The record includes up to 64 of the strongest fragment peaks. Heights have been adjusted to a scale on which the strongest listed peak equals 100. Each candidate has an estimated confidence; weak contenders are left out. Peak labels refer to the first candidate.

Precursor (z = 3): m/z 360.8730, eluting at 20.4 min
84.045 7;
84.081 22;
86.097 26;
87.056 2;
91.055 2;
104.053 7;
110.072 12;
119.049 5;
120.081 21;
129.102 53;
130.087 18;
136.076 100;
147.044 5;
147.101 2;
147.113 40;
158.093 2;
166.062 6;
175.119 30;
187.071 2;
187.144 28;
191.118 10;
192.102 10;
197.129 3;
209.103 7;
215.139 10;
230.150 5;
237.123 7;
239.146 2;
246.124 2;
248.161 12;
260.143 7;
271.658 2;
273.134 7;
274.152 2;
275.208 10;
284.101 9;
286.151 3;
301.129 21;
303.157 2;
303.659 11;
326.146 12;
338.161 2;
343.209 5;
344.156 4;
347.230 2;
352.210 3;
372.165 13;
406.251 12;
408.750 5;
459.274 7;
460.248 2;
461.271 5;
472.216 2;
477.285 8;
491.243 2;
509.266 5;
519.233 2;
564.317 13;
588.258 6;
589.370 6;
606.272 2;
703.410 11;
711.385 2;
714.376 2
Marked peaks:
84.08  immonium K-NH3
86.10  immonium L/I
87.06  immonium N
129.10  y1-H2O
130.09  y1-NH3
136.08  immonium Y
147.11  y1
237.12  a2
343.21  y6-H2O^2+
347.23  y3
352.21  y6^2+
408.75  y7^2+
459.27  y8^2+
461.27  y4
589.37  y5
703.41  y6
Hits: {"YTLNKNSLK": "99%"}
Calculated mass: 1079.5975 Da
Explained intensity: 47%
Cleavages seen: 7 of 8
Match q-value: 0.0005
From protein: Apolipoprotein B-100 (APOB, P04114)
Taxon: Homo sapiens
Measured neutral mass: 1079.597 Da
Order taken from the database: S7-L8

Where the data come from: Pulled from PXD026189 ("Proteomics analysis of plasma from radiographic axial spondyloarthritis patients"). This one is from Homo sapiens. Recorded for this sample: material: depleted plasma; time: baseline; treatment: none (pre-treatment); clinical group: axial spondyloarthritis, responder. Proteins were subjected to digestion with trypsin. Mass spectrometer: Q Exactive HF.